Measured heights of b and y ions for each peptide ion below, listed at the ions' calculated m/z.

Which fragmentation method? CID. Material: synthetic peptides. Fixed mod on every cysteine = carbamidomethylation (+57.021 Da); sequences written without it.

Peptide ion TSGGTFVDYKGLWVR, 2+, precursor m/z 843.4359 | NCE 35
{"mz": 274.187, "i": 3} [y2],
{"mz": 303.130, "i": 1} [b4],
{"mz": 404.178, "i": 2} [b5],
{"mz": 460.267, "i": 20} [y3],
{"mz": 461.269, "i": 4} [y7(2+)],
{"mz": 518.782, "i": 2} [y8(2+)],
{"mz": 551.246, "i": 4} [b6],
{"mz": 568.317, "i": 3} [y9(2+)],
{"mz": 573.351, "i": 8} [y4],
{"mz": 630.372, "i": 74} [y5],
{"mz": 641.851, "i": 15} [y10(2+)],
{"mz": 650.314, "i": 7} [b7],
{"mz": 692.375, "i": 12} [y11(2+)],
{"mz": 720.885, "i": 15} [y12(2+)],
{"mz": 749.396, "i": 56} [y13(2+)],
{"mz": 758.467, "i": 32} [y6],
{"mz": 765.341, "i": 23} [b8],
{"mz": 792.912, "i": 17} [y14(2+)],
{"mz": 921.531, "i": 100} [y7],
{"mz": 928.405, "i": 6} [b9],
{"mz": 1036.557, "i": 97} [y8],
{"mz": 1056.500, "i": 6} [b10],
{"mz": 1113.521, "i": 4} [b11],
{"mz": 1135.626, "i": 51} [y9],
{"mz": 1226.605, "i": 12} [b12],
{"mz": 1282.694, "i": 28} [y10],
{"mz": 1383.742, "i": 3} [y11],
{"mz": 1412.684, "i": 3} [b13],
{"mz": 1440.763, "i": 1} [y12],
{"mz": 1497.785, "i": 4} [y13],
{"mz": 1511.753, "i": 6} [b14]

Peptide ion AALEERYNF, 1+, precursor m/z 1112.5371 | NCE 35
{"mz": 385.208, "i": 2} [b4],
{"mz": 443.193, "i": 2} [y3],
{"mz": 514.251, "i": 2} [b5],
{"mz": 599.294, "i": 40} [y4],
{"mz": 670.352, "i": 26} [b6],
{"mz": 728.336, "i": 100} [y5],
{"mz": 833.415, "i": 10} [b7],
{"mz": 857.379, "i": 3} [y6],
{"mz": 947.458, "i": 41} [b8],
{"mz": 970.463, "i": 5} [y7],
{"mz": 1041.500, "i": 5} [y8]

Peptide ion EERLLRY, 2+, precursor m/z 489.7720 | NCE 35
{"mz": 182.081, "i": 6} [y1],
{"mz": 321.184, "i": 6} [b5(2+)],
{"mz": 338.182, "i": 8} [y2],
{"mz": 360.729, "i": 31} [y5(2+)],
{"mz": 399.235, "i": 53} [b6(2+)],
{"mz": 415.194, "i": 3} [b3],
{"mz": 425.251, "i": 100} [y6(2+)],
{"mz": 451.266, "i": 17} [y3],
{"mz": 528.278, "i": 3} [b4],
{"mz": 564.350, "i": 10} [y4],
{"mz": 641.362, "i": 6} [b5],
{"mz": 797.463, "i": 1} [b6]

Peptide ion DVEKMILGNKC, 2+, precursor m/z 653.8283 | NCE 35
{"mz": 215.103, "i": 12} [b2],
{"mz": 307.143, "i": 20} [y2],
{"mz": 344.145, "i": 11} [b3],
{"mz": 352.692, "i": 4} [y6(2+)],
{"mz": 415.228, "i": 1} [b7(2+)],
{"mz": 421.186, "i": 12} [y3],
{"mz": 443.739, "i": 2} [b8(2+)],
{"mz": 472.240, "i": 16} [b4],
{"mz": 478.208, "i": 92} [y4],
{"mz": 482.259, "i": 30} [y8(2+)],
{"mz": 500.760, "i": 1} [b9(2+)],
{"mz": 546.781, "i": 41} [y9(2+)],
{"mz": 564.808, "i": 4} [b10(2+)],
{"mz": 591.292, "i": 100} [y5],
{"mz": 596.315, "i": 62} [y10(2+)],
{"mz": 603.281, "i": 44} [b5],
{"mz": 704.376, "i": 61} [y6],
{"mz": 716.365, "i": 78} [b6],
{"mz": 829.449, "i": 97} [b7],
{"mz": 835.416, "i": 91} [y7],
{"mz": 886.470, "i": 15} [b8],
{"mz": 963.511, "i": 30} [y8],
{"mz": 1000.513, "i": 12} [b9],
{"mz": 1092.554, "i": 18} [y9],
{"mz": 1128.608, "i": 48} [b10]

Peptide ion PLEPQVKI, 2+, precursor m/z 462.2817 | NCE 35
{"mz": 211.144, "i": 44} [b2],
{"mz": 260.197, "i": 18} [y2],
{"mz": 340.187, "i": 53} [b3],
{"mz": 359.265, "i": 6} [y3],
{"mz": 396.734, "i": 7} [b7(2+)],
{"mz": 413.755, "i": 2} [y7(2+)],
{"mz": 437.239, "i": 2} [b4],
{"mz": 487.324, "i": 1} [y4],
{"mz": 565.298, "i": 11} [b5],
{"mz": 584.377, "i": 100} [y5],
{"mz": 664.366, "i": 62} [b6],
{"mz": 713.419, "i": 66} [y6],
{"mz": 792.461, "i": 11} [b7],
{"mz": 826.503, "i": 17} [y7]

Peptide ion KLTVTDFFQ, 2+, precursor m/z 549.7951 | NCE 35
{"mz": 242.186, "i": 4} [b2],
{"mz": 294.145, "i": 22} [y2],
{"mz": 343.234, "i": 6} [b3],
{"mz": 403.226, "i": 4} [b7(2+)],
{"mz": 441.213, "i": 8} [y3],
{"mz": 442.302, "i": 35} [b4],
{"mz": 476.761, "i": 9} [b8(2+)],
{"mz": 543.350, "i": 2} [b5],
{"mz": 556.240, "i": 6} [y4],
{"mz": 657.288, "i": 29} [y5],
{"mz": 658.377, "i": 21} [b6],
{"mz": 756.356, "i": 8} [y6],
{"mz": 805.445, "i": 45} [b7],
{"mz": 857.404, "i": 7} [y7],
{"mz": 952.514, "i": 100} [b8],
{"mz": 970.488, "i": 2} [y8]

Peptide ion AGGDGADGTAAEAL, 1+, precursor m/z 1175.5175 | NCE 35
{"mz": 544.200, "i": 8} [b7],
{"mz": 601.221, "i": 3} [b8],
{"mz": 632.325, "i": 9} [y7],
{"mz": 702.269, "i": 13} [b9],
{"mz": 747.352, "i": 6} [y8],
{"mz": 773.306, "i": 17} [b10],
{"mz": 818.389, "i": 2} [y9],
{"mz": 844.343, "i": 24} [b11],
{"mz": 875.411, "i": 15} [y10],
{"mz": 973.386, "i": 74} [b12],
{"mz": 990.437, "i": 9} [y11],
{"mz": 1044.423, "i": 100} [b13],
{"mz": 1047.459, "i": 17} [y12],
{"mz": 1104.480, "i": 1} [y13]

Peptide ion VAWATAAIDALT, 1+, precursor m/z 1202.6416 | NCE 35
{"mz": 600.314, "i": 2} [b6],
{"mz": 671.351, "i": 6} [b7],
{"mz": 784.435, "i": 14} [b8],
{"mz": 899.462, "i": 10} [b9],
{"mz": 970.499, "i": 57} [b10],
{"mz": 1032.536, "i": 2} [y10],
{"mz": 1083.583, "i": 100} [b11]

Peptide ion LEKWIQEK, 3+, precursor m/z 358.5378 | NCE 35
{"mz": 147.113, "i": 4} [y1],
{"mz": 243.134, "i": 18} [b2],
{"mz": 259.153, "i": 3} [y4(2+)],
{"mz": 276.155, "i": 4} [y2],
{"mz": 279.158, "i": 4} [b4(2+)],
{"mz": 335.700, "i": 6} [b5(2+)],
{"mz": 352.192, "i": 2} [y5(2+)],
{"mz": 371.229, "i": 1} [b3],
{"mz": 399.729, "i": 5} [b6(2+)],
{"mz": 404.214, "i": 13} [y3],
{"mz": 416.240, "i": 86} [y6(2+)],
{"mz": 464.250, "i": 4} [b7(2+)],
{"mz": 480.761, "i": 100} [y7(2+)],
{"mz": 517.298, "i": 6} [y4],
{"mz": 557.308, "i": 3} [b4],
{"mz": 670.392, "i": 1} [b5],
{"mz": 703.377, "i": 14} [y5]

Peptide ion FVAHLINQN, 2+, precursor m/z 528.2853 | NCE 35
{"mz": 228.124, "i": 3} [b4(2+)],
{"mz": 247.144, "i": 8} [b2],
{"mz": 261.119, "i": 9} [y2],
{"mz": 318.181, "i": 2} [b3],
{"mz": 341.208, "i": 7} [b6(2+)],
{"mz": 369.698, "i": 1} [y6(2+)],
{"mz": 375.162, "i": 62} [y3],
{"mz": 398.229, "i": 6} [b7(2+)],
{"mz": 405.217, "i": 3} [y7(2+)],
{"mz": 455.240, "i": 7} [b4],
{"mz": 462.259, "i": 28} [b8(2+)],
{"mz": 488.246, "i": 7} [y4],
{"mz": 568.324, "i": 9} [b5],
{"mz": 601.330, "i": 5} [y5],
{"mz": 681.408, "i": 100} [b6],
{"mz": 738.389, "i": 3} [y6],
{"mz": 795.451, "i": 29} [b7],
{"mz": 809.426, "i": 19} [y7],
{"mz": 923.510, "i": 42} [b8]

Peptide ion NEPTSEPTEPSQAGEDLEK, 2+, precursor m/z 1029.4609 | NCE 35
{"mz": 389.239, "i": 1} [y3],
{"mz": 442.193, "i": 2} [b4],
{"mz": 504.266, "i": 2} [y4],
{"mz": 658.268, "i": 10} [b6],
{"mz": 690.330, "i": 5} [y6],
{"mz": 700.831, "i": 2} [y13(2+)],
{"mz": 761.368, "i": 5} [y7],
{"mz": 856.368, "i": 2} [b8],
{"mz": 889.426, "i": 1} [y8],
{"mz": 907.918, "i": 100} [y17(2+)],
{"mz": 972.439, "i": 2} [y18(2+)],
{"mz": 976.458, "i": 2} [y9],
{"mz": 985.411, "i": 22} [b9],
{"mz": 1073.511, "i": 58} [y10],
{"mz": 1202.554, "i": 5} [y11],
{"mz": 1297.554, "i": 2} [b12],
{"mz": 1303.601, "i": 2} [y12],
{"mz": 1368.591, "i": 2} [b13],
{"mz": 1400.654, "i": 80} [y13],
{"mz": 1529.697, "i": 5} [y14],
{"mz": 1616.729, "i": 4} [y15],
{"mz": 1814.829, "i": 2} [y17],
{"mz": 1911.809, "i": 2} [b18]

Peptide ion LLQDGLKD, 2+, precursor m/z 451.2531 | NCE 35
{"mz": 134.045, "i": 3} [y1],
{"mz": 227.175, "i": 36} [b2],
{"mz": 262.140, "i": 12} [y2],
{"mz": 338.169, "i": 14} [y6(2+)],
{"mz": 355.234, "i": 9} [b3],
{"mz": 375.224, "i": 2} [y3],
{"mz": 384.734, "i": 29} [b7(2+)],
{"mz": 394.711, "i": 50} [y7(2+)],
{"mz": 432.245, "i": 12} [y4],
{"mz": 470.261, "i": 5} [b4],
{"mz": 527.282, "i": 2} [b5],
{"mz": 547.272, "i": 24} [y5],
{"mz": 640.366, "i": 20} [b6],
{"mz": 675.331, "i": 100} [y6],
{"mz": 768.461, "i": 8} [b7],
{"mz": 788.415, "i": 8} [y7]

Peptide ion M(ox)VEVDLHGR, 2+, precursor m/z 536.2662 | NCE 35
{"mz": 175.119, "i": 5} [y1],
{"mz": 232.140, "i": 18} [y2],
{"mz": 247.111, "i": 27} [b2],
{"mz": 369.199, "i": 30} [y3],
{"mz": 376.154, "i": 33} [b3],
{"mz": 413.214, "i": 12} [y7(2+)],
{"mz": 420.700, "i": 3} [b7(2+)],
{"mz": 449.210, "i": 8} [b8(2+)],
{"mz": 462.749, "i": 8} [y8(2+)],
{"mz": 475.222, "i": 15} [b4],
{"mz": 482.283, "i": 39} [y4],
{"mz": 590.249, "i": 12} [b5],
{"mz": 597.310, "i": 50} [y5],
{"mz": 696.379, "i": 61} [y6],
{"mz": 703.333, "i": 9} [b6],
{"mz": 825.421, "i": 100} [y7],
{"mz": 840.392, "i": 21} [b7],
{"mz": 897.413, "i": 6} [b8],
{"mz": 924.490, "i": 8} [y8]

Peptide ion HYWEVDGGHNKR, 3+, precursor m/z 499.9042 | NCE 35
{"mz": 175.119, "i": 10} [y1],
{"mz": 209.132, "i": 1} [y3(2+)],
{"mz": 244.108, "i": 1} [b3(2+)],
{"mz": 277.662, "i": 15} [y4(2+)],
{"mz": 301.130, "i": 35} [b2],
{"mz": 303.214, "i": 5} [y2],
{"mz": 306.172, "i": 4} [y5(2+)],
{"mz": 308.629, "i": 3} [b4(2+)],
{"mz": 334.683, "i": 81} [y6(2+)],
{"mz": 358.164, "i": 1} [b5(2+)],
{"mz": 392.196, "i": 10} [y7(2+)],
{"mz": 415.677, "i": 2} [b6(2+)],
{"mz": 417.257, "i": 13} [y3],
{"mz": 441.731, "i": 22} [y8(2+)],
{"mz": 444.188, "i": 3} [b7(2+)],
{"mz": 472.698, "i": 10} [b8(2+)],
{"mz": 487.209, "i": 8} [b3],
{"mz": 506.252, "i": 4} [y9(2+)],
{"mz": 541.228, "i": 4} [b9(2+)],
{"mz": 554.316, "i": 6} [y4],
{"mz": 598.249, "i": 4} [b10(2+)],
{"mz": 599.292, "i": 100} [y10(2+)],
{"mz": 611.337, "i": 14} [y5],
{"mz": 616.251, "i": 13} [b4],
{"mz": 662.297, "i": 11} [b11(2+)],
{"mz": 668.359, "i": 13} [y6],
{"mz": 680.823, "i": 83} [y11(2+)],
{"mz": 715.320, "i": 5} [b5],
{"mz": 783.386, "i": 8} [y7],
{"mz": 830.347, "i": 30} [b6],
{"mz": 882.454, "i": 3} [y8],
{"mz": 887.368, "i": 1} [b7],
{"mz": 944.390, "i": 1} [b8],
{"mz": 1011.497, "i": 1} [y9]